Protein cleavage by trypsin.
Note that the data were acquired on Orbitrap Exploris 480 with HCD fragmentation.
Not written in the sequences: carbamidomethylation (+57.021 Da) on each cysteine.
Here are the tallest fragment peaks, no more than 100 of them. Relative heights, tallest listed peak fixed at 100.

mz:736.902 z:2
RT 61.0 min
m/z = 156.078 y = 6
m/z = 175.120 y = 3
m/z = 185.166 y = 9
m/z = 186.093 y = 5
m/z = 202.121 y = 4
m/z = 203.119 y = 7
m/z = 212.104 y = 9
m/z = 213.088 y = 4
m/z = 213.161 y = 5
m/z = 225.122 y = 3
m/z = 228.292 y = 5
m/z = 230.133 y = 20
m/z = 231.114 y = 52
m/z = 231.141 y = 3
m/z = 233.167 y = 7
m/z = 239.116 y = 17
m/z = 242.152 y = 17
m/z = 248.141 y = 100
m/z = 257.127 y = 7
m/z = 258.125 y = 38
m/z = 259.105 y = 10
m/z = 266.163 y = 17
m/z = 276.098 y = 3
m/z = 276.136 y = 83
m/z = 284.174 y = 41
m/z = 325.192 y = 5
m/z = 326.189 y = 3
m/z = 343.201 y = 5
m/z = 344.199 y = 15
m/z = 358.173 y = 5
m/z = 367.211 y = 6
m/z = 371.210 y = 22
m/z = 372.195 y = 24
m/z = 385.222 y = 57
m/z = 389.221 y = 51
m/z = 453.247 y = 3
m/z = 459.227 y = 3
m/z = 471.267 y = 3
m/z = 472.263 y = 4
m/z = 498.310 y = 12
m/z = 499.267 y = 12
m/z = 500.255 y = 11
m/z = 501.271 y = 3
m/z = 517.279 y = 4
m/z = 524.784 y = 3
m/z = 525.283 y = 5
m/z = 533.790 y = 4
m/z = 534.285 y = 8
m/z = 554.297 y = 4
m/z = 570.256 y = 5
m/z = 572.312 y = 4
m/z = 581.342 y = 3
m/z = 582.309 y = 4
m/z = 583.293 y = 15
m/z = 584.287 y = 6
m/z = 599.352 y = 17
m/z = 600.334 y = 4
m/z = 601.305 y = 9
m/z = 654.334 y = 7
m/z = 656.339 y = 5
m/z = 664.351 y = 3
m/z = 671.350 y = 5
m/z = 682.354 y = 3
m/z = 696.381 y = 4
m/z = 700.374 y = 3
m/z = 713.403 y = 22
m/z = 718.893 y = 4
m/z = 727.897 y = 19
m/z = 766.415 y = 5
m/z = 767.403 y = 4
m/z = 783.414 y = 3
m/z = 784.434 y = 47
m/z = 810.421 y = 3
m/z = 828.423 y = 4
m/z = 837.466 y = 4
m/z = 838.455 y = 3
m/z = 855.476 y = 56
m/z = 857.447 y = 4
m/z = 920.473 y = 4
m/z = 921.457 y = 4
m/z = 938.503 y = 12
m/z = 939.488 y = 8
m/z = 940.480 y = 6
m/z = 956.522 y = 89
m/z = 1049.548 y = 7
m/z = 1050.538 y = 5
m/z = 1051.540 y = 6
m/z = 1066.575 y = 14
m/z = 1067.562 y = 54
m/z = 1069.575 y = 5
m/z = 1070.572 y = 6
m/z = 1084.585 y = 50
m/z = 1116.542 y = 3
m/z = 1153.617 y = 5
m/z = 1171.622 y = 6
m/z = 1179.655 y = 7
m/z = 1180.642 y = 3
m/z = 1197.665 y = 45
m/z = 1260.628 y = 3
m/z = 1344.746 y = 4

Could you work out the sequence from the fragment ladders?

Given a precursor m/z of 736.902 and a charge of 2+, the neutral mass equals 1471.789 Da.

Start at 19.018 (water plus a proton) and follow the y series from the C-terminus:
y2 284.174: +265.156 = possibly H + K
y3 385.222: +101.048 = T
y4 498.310: +113.088 = L/I
y5 599.352: +101.042 = T
y6 713.403: +114.051 = N
y7 784.434: +71.031 = A
y8 855.476: +71.042 = A
y9 956.522: +101.046 = T
y10 1084.585: +128.063 = Q
y11 1197.665: +113.080 = L/I
y12 1344.746: +147.081 = F
Mass difference, last y ion to MH+: 128.05 = Q

Beginning at a proton (1.007), read the b ions from the N-terminus:
b2 276.136: +275.129 = possibly F + Q, or K + M(+15.99)
b3 389.221: +113.085 = L/I
b4 517.279: +128.058 = Q

The steps fix QFLQTAANTLT<gap 265.156>, where a mass stands for residues that they leave open. L = Leu or Ile.

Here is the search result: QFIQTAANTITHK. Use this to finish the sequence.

265.156 Da is HK, whose residues add up to 265.154.
Total: 1471.778 Da calculated, 1471.789 Da from the precursor.

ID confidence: 99%
Peaks accounted for:
mz,ion
239.116,TH internal
242.152,IQ internal
248.141,a2
257.127,AAN internal
258.125,b2-H2O
259.105,b2-NH3
266.163,y2-H2O
276.136,b2
284.174,y2
325.192,IQT-H2O internal
343.201,IQT internal
358.173,TAAN internal
367.211,y3-H2O
371.210,b3-H2O
372.195,b3-NH3
385.222,y3
389.221,b3
453.247,TITH internal
498.310,y4
499.267,b4-H2O
500.255,b4-NH3
517.279,b4
533.790,y10-H2O²⁺
534.285,y10-NH3²⁺
581.342,y5-H2O
599.352,y5
601.305,b5-NH3
664.351,y12-NH3²⁺
671.350,b6-H2O
696.381,y6-NH3
713.403,y6
727.897,p-H2O²⁺
766.415,y7-H2O
767.403,y7-NH3
784.434,y7
837.466,y8-H2O
838.455,y8-NH3
855.476,y8
938.503,y9-H2O
939.488,y9-NH3
956.522,y9
1066.575,y10-H2O
1067.562,y10-NH3
1070.572,b10-H2O
1084.585,y10
1171.622,b11-H2O
1179.655,y11-H2O
1180.642,y11-NH3
1197.665,y11
1344.746,y12